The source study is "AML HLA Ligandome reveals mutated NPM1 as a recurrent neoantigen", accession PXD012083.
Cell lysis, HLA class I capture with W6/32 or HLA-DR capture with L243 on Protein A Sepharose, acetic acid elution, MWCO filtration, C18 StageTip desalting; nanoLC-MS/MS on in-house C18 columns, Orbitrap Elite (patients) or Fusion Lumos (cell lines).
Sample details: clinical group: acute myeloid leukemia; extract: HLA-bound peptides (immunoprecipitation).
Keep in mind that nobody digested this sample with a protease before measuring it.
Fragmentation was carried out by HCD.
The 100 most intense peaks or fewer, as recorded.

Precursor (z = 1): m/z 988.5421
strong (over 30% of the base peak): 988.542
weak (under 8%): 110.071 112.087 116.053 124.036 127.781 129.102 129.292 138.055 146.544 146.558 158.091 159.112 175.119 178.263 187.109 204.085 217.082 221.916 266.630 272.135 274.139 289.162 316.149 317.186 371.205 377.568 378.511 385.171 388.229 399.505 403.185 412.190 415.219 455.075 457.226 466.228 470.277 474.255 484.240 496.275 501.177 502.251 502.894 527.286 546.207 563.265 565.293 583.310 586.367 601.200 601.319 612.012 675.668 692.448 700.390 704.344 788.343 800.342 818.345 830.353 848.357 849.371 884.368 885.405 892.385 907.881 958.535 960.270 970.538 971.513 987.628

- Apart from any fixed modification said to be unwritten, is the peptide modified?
  The answer is no.

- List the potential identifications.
  1) SVSEVVVNR	very high, 99%

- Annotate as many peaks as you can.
  immonium R-NH3 112.087, a2 159.112, y1 175.119, b2 187.109, internal SE 217.082, b3 274.139, y2 289.162, internal VSE 316.149, b4-H2O 385.171, y3 388.229, b4 403.185, internal VSEV 415.219, y4-NH3 470.277, a5 474.255, b5-H2O 484.240, b5 502.251, b6-H2O 583.310, y5 586.367, b6 601.319, b7 700.390, parent-H2O 970.538, parent-NH3 971.513, parent 988.542

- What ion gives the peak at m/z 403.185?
  m/z: 403.185 | Ion: b4 | Description: the first 4 residues (SVSE), charge 1+

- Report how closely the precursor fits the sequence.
  That is an error of -0.1 ppm, since the calculated m/z is 988.5422.

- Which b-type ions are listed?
  b2, b3, b4, b5, b6 and b7.